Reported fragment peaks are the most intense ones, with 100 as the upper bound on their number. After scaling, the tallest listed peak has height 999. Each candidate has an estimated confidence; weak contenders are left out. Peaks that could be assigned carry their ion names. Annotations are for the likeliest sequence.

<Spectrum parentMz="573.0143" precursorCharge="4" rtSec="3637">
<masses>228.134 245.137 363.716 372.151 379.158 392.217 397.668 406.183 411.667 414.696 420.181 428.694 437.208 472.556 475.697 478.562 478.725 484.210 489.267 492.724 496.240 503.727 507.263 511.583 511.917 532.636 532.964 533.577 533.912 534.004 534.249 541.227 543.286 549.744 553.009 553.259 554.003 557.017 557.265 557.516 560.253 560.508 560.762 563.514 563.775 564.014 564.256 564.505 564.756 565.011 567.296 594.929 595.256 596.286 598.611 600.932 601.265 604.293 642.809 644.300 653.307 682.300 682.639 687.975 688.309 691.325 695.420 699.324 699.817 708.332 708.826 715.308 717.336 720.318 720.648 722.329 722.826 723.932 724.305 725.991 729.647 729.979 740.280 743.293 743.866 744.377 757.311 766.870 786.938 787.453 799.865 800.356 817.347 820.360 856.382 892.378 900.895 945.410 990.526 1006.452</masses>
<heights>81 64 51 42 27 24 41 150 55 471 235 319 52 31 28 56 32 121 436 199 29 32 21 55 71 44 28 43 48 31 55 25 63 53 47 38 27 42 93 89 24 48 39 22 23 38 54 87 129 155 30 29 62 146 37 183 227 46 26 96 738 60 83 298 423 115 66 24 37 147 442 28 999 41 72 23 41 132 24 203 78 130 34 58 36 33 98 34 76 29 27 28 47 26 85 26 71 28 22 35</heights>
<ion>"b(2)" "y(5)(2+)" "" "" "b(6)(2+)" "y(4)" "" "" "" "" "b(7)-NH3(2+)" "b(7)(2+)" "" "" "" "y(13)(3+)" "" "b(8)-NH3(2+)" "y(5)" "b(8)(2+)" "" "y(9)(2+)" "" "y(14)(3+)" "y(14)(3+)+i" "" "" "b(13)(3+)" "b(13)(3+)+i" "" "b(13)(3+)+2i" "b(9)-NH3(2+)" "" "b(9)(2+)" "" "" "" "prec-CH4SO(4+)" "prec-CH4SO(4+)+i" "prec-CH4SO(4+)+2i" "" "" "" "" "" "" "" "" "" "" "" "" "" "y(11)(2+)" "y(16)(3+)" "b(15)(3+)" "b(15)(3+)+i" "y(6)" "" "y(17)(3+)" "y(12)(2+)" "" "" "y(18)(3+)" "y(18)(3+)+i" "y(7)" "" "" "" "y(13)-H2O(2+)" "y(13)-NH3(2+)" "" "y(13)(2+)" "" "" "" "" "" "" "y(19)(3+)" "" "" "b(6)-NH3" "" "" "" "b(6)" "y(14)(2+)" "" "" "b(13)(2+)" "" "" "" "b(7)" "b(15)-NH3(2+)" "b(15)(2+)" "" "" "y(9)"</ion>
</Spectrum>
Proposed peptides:
1) LNMHM(ox)NVQNGKWESDPSGTK | moderate
2) LNM(ox)HMNVQNGKWESDPSGTK | very low
Same sequence; the site is what is uncertain.
Protein: Amyloid-beta precursor protein (App, P12023)
Observed mass: 2288.028 Da

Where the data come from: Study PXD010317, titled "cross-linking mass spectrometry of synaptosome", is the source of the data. The sample was sourced from Mus musculus. The peptides result from digestion with trypsin. Instrument used: LTQ Orbitrap Elite. Fragmentation used: CID.